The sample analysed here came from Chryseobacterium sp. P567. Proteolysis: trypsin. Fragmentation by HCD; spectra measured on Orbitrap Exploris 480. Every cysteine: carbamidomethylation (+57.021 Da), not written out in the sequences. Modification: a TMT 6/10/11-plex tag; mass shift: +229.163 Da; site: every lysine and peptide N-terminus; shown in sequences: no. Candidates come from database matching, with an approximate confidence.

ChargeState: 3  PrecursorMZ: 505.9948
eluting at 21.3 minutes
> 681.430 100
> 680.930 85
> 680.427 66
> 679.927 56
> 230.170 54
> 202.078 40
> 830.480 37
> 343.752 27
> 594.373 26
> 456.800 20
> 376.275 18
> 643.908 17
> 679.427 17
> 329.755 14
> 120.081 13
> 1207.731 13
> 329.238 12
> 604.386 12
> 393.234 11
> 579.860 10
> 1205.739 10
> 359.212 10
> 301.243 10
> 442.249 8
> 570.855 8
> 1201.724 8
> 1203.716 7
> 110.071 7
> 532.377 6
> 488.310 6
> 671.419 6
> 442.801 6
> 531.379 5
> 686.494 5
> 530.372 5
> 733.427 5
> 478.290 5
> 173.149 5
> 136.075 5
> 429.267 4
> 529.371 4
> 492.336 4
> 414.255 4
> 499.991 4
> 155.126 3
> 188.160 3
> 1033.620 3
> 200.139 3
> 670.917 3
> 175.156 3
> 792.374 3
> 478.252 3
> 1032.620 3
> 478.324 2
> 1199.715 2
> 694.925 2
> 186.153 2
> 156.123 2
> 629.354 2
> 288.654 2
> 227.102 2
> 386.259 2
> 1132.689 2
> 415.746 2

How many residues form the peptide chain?
7 residues.

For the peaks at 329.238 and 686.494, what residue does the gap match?
That is a gap of 357.256, so it matches lysine (K) with a TMT 6/10/11-plex tag (residue mass 357.258).

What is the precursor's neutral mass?
Taking the proton mass 1.00728 off the m/z and then multiplying by 3 gives 1514.963 Da.

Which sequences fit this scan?
  VKPEVEK (probable)

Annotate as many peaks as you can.
230.170 tag ion, 301.243 a1, 329.238 b1, 343.752 b2(2+), 376.275 y1, 415.746 y5(2+), 456.800 b4(2+), 499.991 p-H2O(3+), 570.855 b6(2+), 594.373 y6(2+), 604.386 y3, 686.494 b2, 733.427 y4, 830.480 y5

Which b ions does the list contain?
b1, b2, b4 and b6.

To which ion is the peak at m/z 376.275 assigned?
The peak at m/z 376.275 is assigned to y1, which represents the last residue (K), charge 1+.

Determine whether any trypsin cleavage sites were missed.
There are none.